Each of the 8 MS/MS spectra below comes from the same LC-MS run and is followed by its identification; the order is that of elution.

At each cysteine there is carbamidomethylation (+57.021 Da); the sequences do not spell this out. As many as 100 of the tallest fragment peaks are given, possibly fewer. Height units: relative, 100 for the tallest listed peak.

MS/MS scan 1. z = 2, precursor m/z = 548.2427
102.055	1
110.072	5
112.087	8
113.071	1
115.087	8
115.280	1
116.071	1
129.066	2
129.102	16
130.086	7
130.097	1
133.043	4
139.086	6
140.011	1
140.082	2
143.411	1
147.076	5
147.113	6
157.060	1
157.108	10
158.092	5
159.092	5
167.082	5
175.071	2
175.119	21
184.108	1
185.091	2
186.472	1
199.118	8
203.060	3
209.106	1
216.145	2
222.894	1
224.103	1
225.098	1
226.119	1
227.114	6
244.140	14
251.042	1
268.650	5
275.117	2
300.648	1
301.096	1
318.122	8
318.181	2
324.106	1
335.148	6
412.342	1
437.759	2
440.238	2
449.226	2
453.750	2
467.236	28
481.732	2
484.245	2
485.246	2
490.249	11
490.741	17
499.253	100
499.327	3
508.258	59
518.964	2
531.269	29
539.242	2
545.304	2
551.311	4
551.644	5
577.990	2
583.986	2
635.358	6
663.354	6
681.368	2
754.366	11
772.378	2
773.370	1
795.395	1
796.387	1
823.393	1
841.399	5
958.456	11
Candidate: RSPGS(ph)PVCR, secure, 98%
Elemental formula: C40H71N16O16PS | Matched intensity: 52% | From protein: Glucocorticoid-induced transcript 1 protein (GLCCI1, Q86VQ1)
Marked peaks: 175.119 -> y1+, 335.148 -> y2+, 531.269 -> y4+, 244.140 -> b2+, 157.108 -> y1-H2O+, 158.092 -> y1-NH3+, 318.122 -> y2-NH3+, 300.648 -> y5-H3PO4++, 754.366 -> y7-H3PO4+, 841.399 -> y8-H3PO4+, 227.114 -> b2-NH3+, 467.236 -> b5-H3PO4+, 663.354 -> b7-H3PO4+, 823.393 -> b8-H3PO4+, 216.145 -> a2+, 499.253 -> prec-H3PO4++, 539.242 -> prec-H2O++, 167.082 -> internal SP-H2O, 185.091 -> internal SP, 112.087 -> imm. R-NH3, 133.043 -> imm. C(cam)

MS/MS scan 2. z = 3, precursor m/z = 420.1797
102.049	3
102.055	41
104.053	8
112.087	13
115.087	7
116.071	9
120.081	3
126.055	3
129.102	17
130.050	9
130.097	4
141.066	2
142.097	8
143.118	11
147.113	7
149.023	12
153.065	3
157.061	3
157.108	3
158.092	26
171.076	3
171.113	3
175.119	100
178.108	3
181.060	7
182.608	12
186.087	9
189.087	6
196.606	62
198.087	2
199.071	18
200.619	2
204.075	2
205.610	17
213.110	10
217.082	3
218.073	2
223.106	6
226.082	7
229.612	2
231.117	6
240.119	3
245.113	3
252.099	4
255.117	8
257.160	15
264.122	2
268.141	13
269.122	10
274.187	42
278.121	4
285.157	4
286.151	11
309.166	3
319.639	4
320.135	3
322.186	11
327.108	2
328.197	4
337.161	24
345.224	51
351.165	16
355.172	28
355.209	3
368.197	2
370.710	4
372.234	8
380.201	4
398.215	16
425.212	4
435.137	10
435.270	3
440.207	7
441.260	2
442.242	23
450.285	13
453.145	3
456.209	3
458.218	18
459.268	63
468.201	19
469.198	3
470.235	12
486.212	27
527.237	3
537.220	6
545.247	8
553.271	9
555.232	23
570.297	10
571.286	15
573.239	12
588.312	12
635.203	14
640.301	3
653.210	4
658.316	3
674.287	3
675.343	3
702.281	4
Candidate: ERS(ph)MSENAVR, secure, 99%
Elemental formula: C45H80N17O21PS | Matched intensity: 55% | From protein: Mitochondrial fission factor (MFF, Q9GZY8)
Marked peaks: 175.119 -> y1+, 274.187 -> y2+, 345.224 -> y3+, 459.268 -> y4+, 588.312 -> y5+, 675.343 -> y6+, 286.151 -> b2+, 453.145 -> b3+, 157.108 -> y1-H2O+, 158.092 -> y1-NH3+, 257.160 -> y2-NH3+, 328.197 -> y3-NH3+, 442.242 -> y4-NH3+, 570.297 -> y5-H2O+, 571.286 -> y5-NH3+, 658.316 -> y6-NH3+, 268.141 -> b2-H2O+, 269.122 -> b2-NH3+, 355.172 -> b3-H3PO4+, 435.137 -> b3-H2O+, 218.073 -> b3-H2O++, 486.212 -> b4-H3PO4+, 573.239 -> b5-H3PO4+, 653.210 -> b5-H2O+, 327.108 -> b5-H2O++, 702.281 -> b6-H3PO4+, 102.055 -> a1+, 143.118 -> internal AV-CO, 171.113 -> internal AV, 186.087 -> internal NA, 189.087 -> internal SE-CO, 199.071 -> internal SE-H2O, 217.082 -> internal SE, 285.157 -> internal NAV, 104.053 -> imm. M, 112.087 -> imm. R-NH3

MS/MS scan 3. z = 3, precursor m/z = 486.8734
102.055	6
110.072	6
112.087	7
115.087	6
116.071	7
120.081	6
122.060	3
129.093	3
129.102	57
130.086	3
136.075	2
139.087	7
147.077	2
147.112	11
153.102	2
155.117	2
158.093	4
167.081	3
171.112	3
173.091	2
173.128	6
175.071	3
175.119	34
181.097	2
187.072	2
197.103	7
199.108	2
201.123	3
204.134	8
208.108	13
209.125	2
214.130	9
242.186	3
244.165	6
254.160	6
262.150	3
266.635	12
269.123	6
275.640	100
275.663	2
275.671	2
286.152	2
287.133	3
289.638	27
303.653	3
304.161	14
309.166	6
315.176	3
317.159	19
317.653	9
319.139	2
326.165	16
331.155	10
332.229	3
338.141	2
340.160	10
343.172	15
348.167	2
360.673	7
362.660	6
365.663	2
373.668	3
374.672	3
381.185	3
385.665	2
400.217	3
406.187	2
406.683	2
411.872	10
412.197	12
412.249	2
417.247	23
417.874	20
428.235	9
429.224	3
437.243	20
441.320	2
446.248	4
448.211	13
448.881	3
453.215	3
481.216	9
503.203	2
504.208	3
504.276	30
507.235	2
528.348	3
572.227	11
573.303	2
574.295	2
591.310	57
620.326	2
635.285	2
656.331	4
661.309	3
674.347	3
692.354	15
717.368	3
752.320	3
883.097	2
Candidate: GRECS(ph)PTSSLER, secure, 99%
Elemental formula: C53H92N19O25PS | Matched intensity: 31% | From protein: PHD and RING finger domain-containing protein 1 (PHRF1, Q9P1Y6)
Marked peaks: 175.119 -> y1+, 304.161 -> y2+, 417.247 -> y3+, 209.125 -> y3++, 504.276 -> y4+, 591.310 -> y5+, 692.354 -> y6+, 214.130 -> b2+, 343.172 -> b3+, 503.203 -> b4+, 158.093 -> y1-NH3+, 286.152 -> y2-H2O+, 287.133 -> y2-NH3+, 400.217 -> y3-NH3+, 573.303 -> y5-H2O+, 674.347 -> y6-H2O+, 197.103 -> b2-NH3+, 572.227 -> b5-H3PO4+, 385.665 -> b7-H3PO4++, 315.176 -> a3+, 102.055 -> imm. E, 112.087 -> imm. R-NH3

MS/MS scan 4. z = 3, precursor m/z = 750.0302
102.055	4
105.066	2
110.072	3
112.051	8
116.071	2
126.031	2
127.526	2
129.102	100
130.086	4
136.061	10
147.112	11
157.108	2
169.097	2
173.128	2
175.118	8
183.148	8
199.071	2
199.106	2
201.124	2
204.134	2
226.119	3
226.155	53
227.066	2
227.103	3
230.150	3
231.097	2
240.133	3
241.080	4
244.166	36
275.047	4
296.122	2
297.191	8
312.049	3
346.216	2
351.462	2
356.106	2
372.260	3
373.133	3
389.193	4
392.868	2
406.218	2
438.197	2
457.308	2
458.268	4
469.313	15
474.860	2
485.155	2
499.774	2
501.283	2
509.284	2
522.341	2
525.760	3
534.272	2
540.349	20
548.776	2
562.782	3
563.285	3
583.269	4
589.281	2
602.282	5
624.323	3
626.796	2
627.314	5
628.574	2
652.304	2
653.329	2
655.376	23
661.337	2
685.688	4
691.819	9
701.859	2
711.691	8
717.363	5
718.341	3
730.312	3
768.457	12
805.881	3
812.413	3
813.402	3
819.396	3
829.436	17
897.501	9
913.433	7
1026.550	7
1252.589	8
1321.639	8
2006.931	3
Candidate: KVTKNEEPS(ph)EEEIDAPKPK, secure, 99%
Elemental formula: C93H155N24O38P | Matched intensity: 63% | From protein: Nucleolar RNA helicase 2 (DDX21, Q9NR30)
Marked peaks: 147.112 -> y1+, 244.166 -> y2+, 372.260 -> y3+, 469.313 -> y4+, 540.349 -> y5+, 655.376 -> y6+, 768.457 -> y7+, 897.501 -> y8+, 1026.550 -> y9+, 457.308 -> b4+, 829.436 -> b7+, 129.102 -> y1-H2O+, 130.086 -> y1-NH3+, 226.155 -> y2-H2O+, 661.337 -> y12-H3PO4++, 812.413 -> b7-NH3+, 406.218 -> b7-H2O++, 562.782 -> b10-H3PO4++, 691.819 -> b12-H3PO4++, 805.881 -> b14-H3PO4++, 717.363 -> prec-H3PO4+++, 297.191 -> internal APK, 373.133 -> internal NEE, 102.055 -> imm. E, 563.285 -> b10-H3PO4++ 13C

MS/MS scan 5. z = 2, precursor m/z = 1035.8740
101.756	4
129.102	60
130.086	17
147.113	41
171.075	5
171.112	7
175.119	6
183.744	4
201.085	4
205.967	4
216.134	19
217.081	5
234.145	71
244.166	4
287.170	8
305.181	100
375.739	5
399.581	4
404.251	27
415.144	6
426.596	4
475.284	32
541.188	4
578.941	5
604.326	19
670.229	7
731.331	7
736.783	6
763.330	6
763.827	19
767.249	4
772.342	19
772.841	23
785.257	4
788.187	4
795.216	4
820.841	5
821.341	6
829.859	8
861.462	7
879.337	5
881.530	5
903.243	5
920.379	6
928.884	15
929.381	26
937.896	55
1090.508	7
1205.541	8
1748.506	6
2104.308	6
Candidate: TDDT(ph)S(ph)GEDNDEKEAVASK, secure, 98%
Elemental formula: C74H121N21O44P2 | Matched intensity: 60% | From protein: Nuclear receptor corepressor 2 (NCOR2, Q9Y618)
Marked peaks: 147.113 -> y1+, 234.145 -> y2+, 305.181 -> y3+, 404.251 -> y4+, 475.284 -> y5+, 604.326 -> y6+, 861.462 -> y8+, 1205.541 -> y11+, 217.081 -> b2+, 129.102 -> y1-H2O+, 130.086 -> y1-NH3+, 216.134 -> y2-H2O+, 287.170 -> y3-H2O+, 821.341 -> y15-H3PO4++, 415.144 -> b4-H3PO4+, 785.257 -> b14-H3PO4++, 171.112 -> internal AV, 201.085 -> internal EA

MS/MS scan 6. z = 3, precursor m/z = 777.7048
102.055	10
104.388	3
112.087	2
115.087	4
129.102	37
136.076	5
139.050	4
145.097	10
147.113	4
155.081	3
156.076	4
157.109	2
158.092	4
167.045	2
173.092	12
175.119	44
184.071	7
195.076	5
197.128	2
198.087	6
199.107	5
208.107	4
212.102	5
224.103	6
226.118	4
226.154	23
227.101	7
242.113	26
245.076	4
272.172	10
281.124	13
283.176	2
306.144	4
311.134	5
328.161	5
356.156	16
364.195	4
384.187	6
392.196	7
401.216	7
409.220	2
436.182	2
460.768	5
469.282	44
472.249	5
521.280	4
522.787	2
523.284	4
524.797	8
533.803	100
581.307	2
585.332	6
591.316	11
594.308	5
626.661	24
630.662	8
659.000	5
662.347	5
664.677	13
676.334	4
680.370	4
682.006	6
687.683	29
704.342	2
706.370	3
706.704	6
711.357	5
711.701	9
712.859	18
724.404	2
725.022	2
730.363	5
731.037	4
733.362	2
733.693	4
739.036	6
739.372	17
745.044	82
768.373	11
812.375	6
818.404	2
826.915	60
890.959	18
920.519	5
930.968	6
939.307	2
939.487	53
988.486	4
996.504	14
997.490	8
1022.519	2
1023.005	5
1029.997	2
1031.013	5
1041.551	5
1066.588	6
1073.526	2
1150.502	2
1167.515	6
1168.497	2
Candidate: TAS(ph)NPKVENEDEPVRLAPER, secure, 98%
Elemental formula: C94H156N29O38P | Matched intensity: 65% | From protein: Isoform 2 of Phosphatidylinositol 4-kinase beta (PI4KB, Q9UBF8-2)
Marked peaks: 175.119 -> y1+, 401.216 -> y3+, 472.249 -> y4+, 585.332 -> y5+, 469.282 -> y8++, 1066.588 -> y9+, 533.803 -> y9++, 591.316 -> y10++, 712.859 -> y12++, 826.915 -> y14++, 890.959 -> y15++, 939.487 -> y16++, 996.504 -> y17++, 664.677 -> y17+++, 173.092 -> b2+, 157.109 -> y1-H2O+, 158.092 -> y1-NH3+, 384.187 -> y3-NH3+, 724.404 -> y6-NH3+, 460.768 -> y8-NH3++, 524.797 -> y9-H2O++, 704.342 -> y12-NH3++, 768.373 -> y13-H2O++, 818.404 -> y14-NH3++, 930.968 -> y16-NH3++, 1031.013 -> y18-H3PO4++, 155.081 -> b2-H2O+, 242.113 -> b3-H3PO4+, 356.156 -> b4-H3PO4+, 581.307 -> b6-H3PO4+, 680.370 -> b7-H3PO4+, 1167.515 -> b11-H3PO4+, 1029.997 -> b19-H3PO4++, 145.097 -> a2+, 745.044 -> prec-H3PO4+++, 197.128 -> internal PV, 199.107 -> internal EP-CO, 212.102 -> internal NP, 226.154 -> internal PK, 227.101 -> internal EP, 245.076 -> internal ED, 102.055 -> imm. E, 112.087 -> imm. R-NH3

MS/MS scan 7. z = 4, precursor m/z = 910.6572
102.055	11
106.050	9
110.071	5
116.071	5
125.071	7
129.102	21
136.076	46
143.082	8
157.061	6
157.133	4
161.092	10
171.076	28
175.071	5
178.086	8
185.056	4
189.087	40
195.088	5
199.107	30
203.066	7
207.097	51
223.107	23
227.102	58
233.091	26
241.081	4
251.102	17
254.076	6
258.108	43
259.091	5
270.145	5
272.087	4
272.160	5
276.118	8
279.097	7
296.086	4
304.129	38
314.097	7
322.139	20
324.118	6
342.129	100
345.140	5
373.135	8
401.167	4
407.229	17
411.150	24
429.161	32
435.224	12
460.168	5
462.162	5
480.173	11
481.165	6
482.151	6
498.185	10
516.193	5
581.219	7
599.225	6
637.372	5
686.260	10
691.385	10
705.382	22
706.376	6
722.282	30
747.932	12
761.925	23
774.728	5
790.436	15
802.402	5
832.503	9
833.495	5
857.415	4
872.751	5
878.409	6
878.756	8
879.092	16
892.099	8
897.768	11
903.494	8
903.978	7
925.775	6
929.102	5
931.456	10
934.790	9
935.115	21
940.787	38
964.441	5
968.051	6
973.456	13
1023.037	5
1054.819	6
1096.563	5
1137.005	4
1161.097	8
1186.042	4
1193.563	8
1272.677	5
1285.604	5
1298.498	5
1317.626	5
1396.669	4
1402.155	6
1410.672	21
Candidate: YSAILKRPGTQGHLGPEKEEEES(ph)DGEPEDSSTS, probable, 90%
Elemental formula: C148H232N41O64P | Matched intensity: 48% | From protein: DIS3-like exonuclease 2 (DIS3L2, Q8IYB7)
Marked peaks: 106.050 -> y1+, 207.097 -> y2+, 722.282 -> y7+, 251.102 -> b2+, 322.139 -> b3+, 435.224 -> b4+, 832.503 -> b7+, 705.382 -> b13++, 761.925 -> b14++, 790.436 -> b15++, 903.494 -> b17++, 1096.563 -> b20++, 1161.097 -> b21++, 189.087 -> y2-H2O+, 276.118 -> y3-H2O+, 233.091 -> b2-H2O+, 304.129 -> b3-H2O+, 1023.037 -> b19-H2O++, 1317.626 -> b24-H3PO4++, 1410.672 -> b26-H3PO4++, 223.107 -> a2+, 407.229 -> a4+, 272.160 -> internal SAI, 324.118 -> internal PED-H2O, 342.129 -> internal PED, 429.161 -> internal PEDS, 516.193 -> internal PEDSS, 102.055 -> imm. E, 110.071 -> imm. H, 136.076 -> imm. Y

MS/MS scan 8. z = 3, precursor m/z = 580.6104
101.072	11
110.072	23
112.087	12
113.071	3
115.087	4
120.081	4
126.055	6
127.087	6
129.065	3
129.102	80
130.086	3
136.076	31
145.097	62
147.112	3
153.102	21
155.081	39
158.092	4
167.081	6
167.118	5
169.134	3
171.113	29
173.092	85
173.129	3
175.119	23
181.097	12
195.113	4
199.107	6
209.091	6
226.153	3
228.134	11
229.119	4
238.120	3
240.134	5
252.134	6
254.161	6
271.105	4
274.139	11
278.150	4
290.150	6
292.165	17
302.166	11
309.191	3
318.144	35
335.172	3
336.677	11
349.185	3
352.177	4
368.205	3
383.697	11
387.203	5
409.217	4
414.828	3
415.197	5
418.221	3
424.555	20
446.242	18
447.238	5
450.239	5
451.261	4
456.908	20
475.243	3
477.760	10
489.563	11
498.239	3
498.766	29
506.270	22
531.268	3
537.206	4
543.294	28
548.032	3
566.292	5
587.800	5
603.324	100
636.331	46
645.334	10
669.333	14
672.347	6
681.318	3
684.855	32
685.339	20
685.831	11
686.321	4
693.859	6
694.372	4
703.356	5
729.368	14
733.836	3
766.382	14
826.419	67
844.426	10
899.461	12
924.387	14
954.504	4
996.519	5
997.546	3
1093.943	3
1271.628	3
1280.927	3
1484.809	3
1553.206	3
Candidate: TATPPGYKPGS(ph)PPSFR, secure, 99%
Elemental formula: C76H115N20O25P | Matched intensity: 61% | From protein: Atrophin-1 (ATN1, P54259)
Marked peaks: 175.119 -> y1+, 409.217 -> y3+, 506.270 -> y4+, 603.324 -> y5+, 302.166 -> y5++, 924.387 -> y8+, 733.836 -> y13++, 489.563 -> y13+++, 173.092 -> b2+, 274.139 -> b3+, 158.092 -> y1-NH3+, 672.347 -> y6-H3PO4+, 336.677 -> y6-H3PO4++, 729.368 -> y7-H3PO4+, 826.419 -> y8-H3PO4+, 954.504 -> y9-H3PO4+, 477.760 -> y9-H3PO4++, 587.800 -> y11-H3PO4++, 1271.628 -> y12-H3PO4+, 636.331 -> y12-H3PO4++, 684.855 -> y13-H3PO4++, 155.081 -> b2-H2O+, 450.239 -> b5-H2O+, 145.097 -> a2+, 167.118 -> internal PP-CO, 171.113 -> internal TP-CO, 181.097 -> internal TP-H2O, 195.113 -> internal PP, 199.107 -> internal TP, 226.153 -> internal KP, 252.134 -> internal PPG, 292.165 -> internal YK, 318.144 -> internal PGY, 349.185 -> internal GYK, 415.197 -> internal PPGY, 543.294 -> internal PPGYK, 112.087 -> imm. R-NH3, 120.081 -> imm. F, 136.076 -> imm. Y

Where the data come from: Sample from Homo sapiens. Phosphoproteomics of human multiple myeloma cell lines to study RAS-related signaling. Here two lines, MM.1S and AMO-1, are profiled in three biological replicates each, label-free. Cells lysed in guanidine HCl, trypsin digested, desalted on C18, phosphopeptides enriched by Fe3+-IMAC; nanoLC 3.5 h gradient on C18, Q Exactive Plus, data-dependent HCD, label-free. Proteins were proteolysed with trypsin. Data were collected with HCD fragmentation on Q Exactive Plus.